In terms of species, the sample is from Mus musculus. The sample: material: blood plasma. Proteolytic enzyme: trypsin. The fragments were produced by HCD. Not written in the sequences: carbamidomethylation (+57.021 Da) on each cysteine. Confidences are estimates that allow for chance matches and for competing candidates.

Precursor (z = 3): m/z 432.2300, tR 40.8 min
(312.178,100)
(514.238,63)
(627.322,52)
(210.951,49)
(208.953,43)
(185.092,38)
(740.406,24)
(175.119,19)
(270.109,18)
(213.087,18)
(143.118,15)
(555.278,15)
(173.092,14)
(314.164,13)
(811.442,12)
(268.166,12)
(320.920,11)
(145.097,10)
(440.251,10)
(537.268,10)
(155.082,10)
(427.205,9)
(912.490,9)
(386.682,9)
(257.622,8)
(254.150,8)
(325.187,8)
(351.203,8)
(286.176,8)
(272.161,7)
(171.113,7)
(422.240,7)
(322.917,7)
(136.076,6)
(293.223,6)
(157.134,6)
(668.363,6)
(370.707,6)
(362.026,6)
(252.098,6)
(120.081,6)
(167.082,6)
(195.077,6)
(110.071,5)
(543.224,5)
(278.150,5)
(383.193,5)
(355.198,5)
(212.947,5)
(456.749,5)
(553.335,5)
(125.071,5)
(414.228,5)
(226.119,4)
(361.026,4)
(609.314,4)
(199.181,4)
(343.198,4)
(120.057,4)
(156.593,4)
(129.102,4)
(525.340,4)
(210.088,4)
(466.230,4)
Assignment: DPGLTALLSDHR [0.99]
PTMs: none
Matched intensity: 71%
Cleavages seen: 10 of 11
Source protein: Hemopexin (Hpx, Q91X72)
Taxon: Mus musculus
Specificity: one end was not made by the enzyme
Assignments: imm. H 110.071 | internal GL-CO 143.118 | internal TA-CO 145.097 | internal PG 155.082 | y2 2+ 156.593 | internal GL 171.113 | internal TA 173.092 | y1 175.119 | a2 185.092 | b2-H2O 195.077 | b2 213.087 | b3-H2O 252.098 | internal GLT-H2O 254.150 | y4 2+ 257.622 | internal PGL 268.166 | b3 270.109 | internal GLT 272.161 | internal LTA 286.176 | y2 312.178 | y5 2+ 314.164 | internal GLTA 343.198 | a4 355.198 | y6 2+ 370.707 | b4 383.193 | y3 427.205 | internal PGLTA 440.251 | y8 2+ 456.749 | b5-H2O 466.230 | y4 514.238 | b6-H2O 537.268 | internal PGLTAL 553.335 | b6 555.278 | y5-H2O 609.314 | y5 627.322 | b7 668.363 | y6 740.406 | y7 811.442 | y8 912.490